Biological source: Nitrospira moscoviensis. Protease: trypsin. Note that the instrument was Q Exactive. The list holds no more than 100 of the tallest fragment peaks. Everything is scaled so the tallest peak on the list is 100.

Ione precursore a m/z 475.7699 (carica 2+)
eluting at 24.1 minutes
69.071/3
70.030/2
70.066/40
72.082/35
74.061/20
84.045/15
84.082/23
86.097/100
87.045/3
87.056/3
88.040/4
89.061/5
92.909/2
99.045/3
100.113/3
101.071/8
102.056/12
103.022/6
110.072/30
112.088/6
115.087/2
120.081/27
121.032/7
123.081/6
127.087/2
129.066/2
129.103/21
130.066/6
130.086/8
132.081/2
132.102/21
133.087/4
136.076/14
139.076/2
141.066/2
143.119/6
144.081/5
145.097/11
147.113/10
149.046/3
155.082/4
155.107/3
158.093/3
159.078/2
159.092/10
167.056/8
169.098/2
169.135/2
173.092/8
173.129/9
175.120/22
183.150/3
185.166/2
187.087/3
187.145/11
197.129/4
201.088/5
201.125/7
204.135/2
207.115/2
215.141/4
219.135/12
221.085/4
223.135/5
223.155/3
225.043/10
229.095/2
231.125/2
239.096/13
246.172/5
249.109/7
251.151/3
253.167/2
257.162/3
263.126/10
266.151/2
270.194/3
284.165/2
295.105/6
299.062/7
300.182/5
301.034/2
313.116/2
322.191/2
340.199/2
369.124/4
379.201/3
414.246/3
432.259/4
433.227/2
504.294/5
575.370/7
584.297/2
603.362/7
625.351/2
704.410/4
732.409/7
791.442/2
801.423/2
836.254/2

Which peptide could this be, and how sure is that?
#1 LRSFVESL (prob. 0.98)

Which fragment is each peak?
y(1) (132.102); y(2) (219.135); b(2) (270.194); b(4) (504.294); b(5) (603.362); b(6) (732.409); y(2)-H2O (201.125); b(2)-NH3 (253.167); b(3)-NH3 (340.199); b(7)-H2O (801.423); a(5) (575.370); a(6) (704.410); immonium V (72.082); immonium E-H2O (84.045); immonium L/I (86.097); immonium E (102.056); immonium R-NH3 (112.088); immonium F (120.081)

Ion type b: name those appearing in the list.
b2, b4, b5 and b6.

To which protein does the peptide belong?
RNA polymerase sigma factor SigA (rpoD, A0A0K2G9K6), residues 598 to 605.